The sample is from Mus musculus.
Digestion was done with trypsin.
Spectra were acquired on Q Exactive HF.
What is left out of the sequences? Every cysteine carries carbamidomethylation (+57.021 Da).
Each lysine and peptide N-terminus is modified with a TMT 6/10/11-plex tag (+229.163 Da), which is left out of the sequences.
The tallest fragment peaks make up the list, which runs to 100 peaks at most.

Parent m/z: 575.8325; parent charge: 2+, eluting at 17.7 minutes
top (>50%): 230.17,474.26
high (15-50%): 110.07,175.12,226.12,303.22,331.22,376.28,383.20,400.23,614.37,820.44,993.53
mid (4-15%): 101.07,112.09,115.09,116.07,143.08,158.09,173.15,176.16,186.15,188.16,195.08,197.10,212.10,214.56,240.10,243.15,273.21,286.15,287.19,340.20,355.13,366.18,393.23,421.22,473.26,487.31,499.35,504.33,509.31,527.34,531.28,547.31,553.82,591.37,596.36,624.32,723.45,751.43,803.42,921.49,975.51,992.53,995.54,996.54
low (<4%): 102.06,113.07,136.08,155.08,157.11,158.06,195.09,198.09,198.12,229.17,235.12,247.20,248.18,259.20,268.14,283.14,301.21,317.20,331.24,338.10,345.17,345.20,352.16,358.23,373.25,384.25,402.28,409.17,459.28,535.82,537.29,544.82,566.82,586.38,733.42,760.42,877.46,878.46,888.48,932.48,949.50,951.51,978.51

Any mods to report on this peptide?
No, nothing to report.

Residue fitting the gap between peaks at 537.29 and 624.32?
The gap comes to 87.03. The residue that fits is serine (S), residue mass 87.03.

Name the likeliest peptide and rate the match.
TPVSHPQR [95%]

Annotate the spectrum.
101.07 [immonium Q] | 110.07 [immonium H] | 112.09 [immonium R-NH3] | 157.11 [y1-H2O] | 158.09 [y1-NH3] | 175.12 [y1] | 230.17 [intact tag] | 286.15 [y2-NH3] | 303.22 [a1] | 331.22 [b1] | 383.20 [y3-NH3] | 400.23 [y3] | 421.22 [PVSH internal] | 499.35 [a3] | 527.34 [b3] | 537.29 [y4] | 566.82 [prec-H2O++] | 586.38 [a4] | 596.36 [b4-H2O] | 614.37 [b4] | 624.32 [y5] | 733.42 [b5-H2O] | 751.43 [b5] | 803.42 [y7-NH3] | 820.44 [y7]

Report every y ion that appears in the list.
y1, y3, y4, y5 and y7.

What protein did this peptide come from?
Uncharacterized protein KIAA1671 (Kiaa1671, Q8BRV5), residues 215 to 222; it is shared, with other genes numbering 1.

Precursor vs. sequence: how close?
Theoretical m/z 575.8301; mass error +4.1 ppm.